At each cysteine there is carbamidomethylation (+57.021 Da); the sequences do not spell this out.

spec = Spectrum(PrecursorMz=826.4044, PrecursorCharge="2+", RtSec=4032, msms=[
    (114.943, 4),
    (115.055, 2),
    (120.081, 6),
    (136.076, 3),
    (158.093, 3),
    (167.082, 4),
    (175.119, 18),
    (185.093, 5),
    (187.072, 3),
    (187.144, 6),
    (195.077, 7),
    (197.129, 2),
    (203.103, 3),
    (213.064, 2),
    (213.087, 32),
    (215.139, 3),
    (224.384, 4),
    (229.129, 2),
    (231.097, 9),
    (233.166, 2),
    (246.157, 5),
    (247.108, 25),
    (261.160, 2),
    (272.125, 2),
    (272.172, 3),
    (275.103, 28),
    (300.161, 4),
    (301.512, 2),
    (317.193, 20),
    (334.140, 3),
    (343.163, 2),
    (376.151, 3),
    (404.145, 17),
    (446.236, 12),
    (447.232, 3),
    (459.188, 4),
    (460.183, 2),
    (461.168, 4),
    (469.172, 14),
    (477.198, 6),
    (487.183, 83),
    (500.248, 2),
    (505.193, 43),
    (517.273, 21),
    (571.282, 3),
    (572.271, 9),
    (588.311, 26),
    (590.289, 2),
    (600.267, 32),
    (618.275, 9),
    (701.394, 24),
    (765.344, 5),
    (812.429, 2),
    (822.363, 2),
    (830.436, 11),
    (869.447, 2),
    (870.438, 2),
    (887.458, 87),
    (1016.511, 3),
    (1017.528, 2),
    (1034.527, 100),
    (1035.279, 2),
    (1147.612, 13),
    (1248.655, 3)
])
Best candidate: (pyro)-QYETLFGELAAEAAR
Estimated confidence: 0.99
Error: +3.2 ppm
Matched intensity: 90%
Backbone bonds with an ion: 13 of 14
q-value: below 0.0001
Order not shown by the fragments: Q1-Y2
Peak annotations: 175.119 -> y(1), 246.157 -> y(2), 317.193 -> y(3), 446.236 -> y(4), 517.273 -> y(5), 588.311 -> y(6), 701.394 -> y(7), 830.436 -> y(8), 887.458 -> y(9), 1034.527 -> y(10), 1147.612 -> y(11), 1248.655 -> y(12), 275.103 -> b(2), 404.145 -> b(3), 505.193 -> b(4), 618.275 -> b(5), 765.344 -> b(6), 822.363 -> b(7), 158.093 -> y(1)-NH3, 229.129 -> y(2)-NH3, 500.248 -> y(5)-NH3, 571.282 -> y(6)-NH3, 812.429 -> y(8)-H2O, 869.447 -> y(9)-H2O, 870.438 -> y(9)-NH3, 1016.511 -> y(10)-H2O, 487.183 -> b(4)-H2O, 600.267 -> b(5)-H2O, 247.108 -> a(2), 376.151 -> a(3), 477.198 -> a(4), 187.072 -> internal GE, 187.144 -> internal TL-CO, 197.129 -> internal TL-H2O, 203.103 -> internal ET-CO, 213.087 -> internal ET-H2O, 215.139 -> internal TL, 231.097 -> internal ET, 233.166 -> internal LF-CO, 261.160 -> internal LF, 272.125 -> internal AAE, 334.140 -> internal FGE, 343.163 -> internal AAEA, 120.081 -> immonium F, 136.076 -> immonium Y

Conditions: The sample was obtained from Streptomyces peucetius subsp. caesius. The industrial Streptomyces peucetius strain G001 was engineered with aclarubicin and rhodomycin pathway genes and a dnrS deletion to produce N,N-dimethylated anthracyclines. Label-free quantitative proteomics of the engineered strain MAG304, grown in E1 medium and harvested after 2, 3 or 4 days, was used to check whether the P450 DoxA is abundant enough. Digestion: trypsin. Acquisition details: instrument Q Exactive HF, fragmentation HCD.